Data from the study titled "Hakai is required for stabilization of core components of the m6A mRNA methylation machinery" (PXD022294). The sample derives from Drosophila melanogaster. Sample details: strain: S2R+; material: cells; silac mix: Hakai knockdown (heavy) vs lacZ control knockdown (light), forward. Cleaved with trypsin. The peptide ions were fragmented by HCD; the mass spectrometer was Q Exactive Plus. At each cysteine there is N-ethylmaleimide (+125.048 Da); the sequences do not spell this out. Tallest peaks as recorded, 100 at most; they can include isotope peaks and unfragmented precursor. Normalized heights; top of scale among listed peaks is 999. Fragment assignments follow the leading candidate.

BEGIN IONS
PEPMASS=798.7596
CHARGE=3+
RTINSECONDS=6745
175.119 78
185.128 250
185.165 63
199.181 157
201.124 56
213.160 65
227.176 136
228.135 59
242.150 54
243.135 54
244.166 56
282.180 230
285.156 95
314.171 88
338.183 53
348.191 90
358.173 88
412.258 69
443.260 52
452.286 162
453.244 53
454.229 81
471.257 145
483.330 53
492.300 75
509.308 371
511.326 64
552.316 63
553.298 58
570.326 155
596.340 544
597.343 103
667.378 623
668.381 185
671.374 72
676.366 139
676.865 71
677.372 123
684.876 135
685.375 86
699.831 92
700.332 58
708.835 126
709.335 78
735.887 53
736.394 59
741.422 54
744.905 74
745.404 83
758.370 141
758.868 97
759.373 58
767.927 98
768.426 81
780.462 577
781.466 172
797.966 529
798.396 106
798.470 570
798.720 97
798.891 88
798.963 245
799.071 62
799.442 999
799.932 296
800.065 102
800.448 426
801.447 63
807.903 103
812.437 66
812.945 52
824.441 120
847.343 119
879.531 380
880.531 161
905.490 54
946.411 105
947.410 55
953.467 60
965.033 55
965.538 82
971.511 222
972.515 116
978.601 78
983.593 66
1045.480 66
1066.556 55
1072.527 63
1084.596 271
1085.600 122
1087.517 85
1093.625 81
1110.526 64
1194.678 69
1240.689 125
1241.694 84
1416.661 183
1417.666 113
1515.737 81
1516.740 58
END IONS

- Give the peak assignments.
  - y1 +R(+10), 185.13
- y2 +P, 282.18
- y4 +GL, 452.29
- y5 +G, 509.31
- y6 +S, 596.34
- y7 +A, 667.38
- y8 +I, 780.46
- y9 +V, 879.53
- y10 +V, 978.60
- y11 +D, 1093.63
- y12 +T, 1194.68
- b4, 358.17
- b5 +I, 471.26
- b6 +V, 570.33
- b7 +T, 671.37
- b11, 1072.53
- b14 +QTD, 1416.66
- b15 +V, 1515.74
- b5-H2O, 453.24
- b5-NH3, 454.23
- b6-H2O, 552.32
- b6-NH3, 553.30
- a5, 443.26
- int IV-CO, 185.17
- int VT, 201.12
- int IV, 213.16
- int NI, 228.14
- int GNI, 285.16
- int DVV, 314.17
- y6 M+1, 597.34
- y7 M+1, 668.38
- y8 M+1, 781.47
- y9 M+1, 880.53
- b14 M+1, 1417.67
- b15 M+1, 1516.74

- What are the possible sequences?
  SVGNIVTGTDQQTDVVIASGGLPR(+10) (confidence 0.99)